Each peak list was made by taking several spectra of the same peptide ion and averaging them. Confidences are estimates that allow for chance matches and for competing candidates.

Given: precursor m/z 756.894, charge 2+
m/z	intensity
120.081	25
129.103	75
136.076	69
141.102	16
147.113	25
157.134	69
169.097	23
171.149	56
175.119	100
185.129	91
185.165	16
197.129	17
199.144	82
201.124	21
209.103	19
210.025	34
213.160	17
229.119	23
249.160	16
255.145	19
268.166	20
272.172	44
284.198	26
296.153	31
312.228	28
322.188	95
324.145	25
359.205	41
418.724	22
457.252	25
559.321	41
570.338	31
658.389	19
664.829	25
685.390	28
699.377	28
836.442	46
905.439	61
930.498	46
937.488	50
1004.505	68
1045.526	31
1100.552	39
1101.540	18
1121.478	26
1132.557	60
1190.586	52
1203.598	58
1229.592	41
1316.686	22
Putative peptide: ALVEYTHELGQPR (confident)
Modified residues: none; Share of listed intensity explained: 38%; Residues the ladder does not order: A1-L2, G10-Q11
Explained peaks:
mz,ion
136.076,Imm-Y
157.134,a2
175.119,y1
185.129,b2
255.145,y2-NH3
272.172,y2
284.198,b3
418.724,y7++
457.252,y4
570.338,y5
664.829,y11++
699.377,y6
836.442,y7
937.488,y8
1100.552,y9
1101.540,y9 iso1
1229.592,y10

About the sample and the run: Biological source: Escherichia coli. Fragment ions were generated by HCD.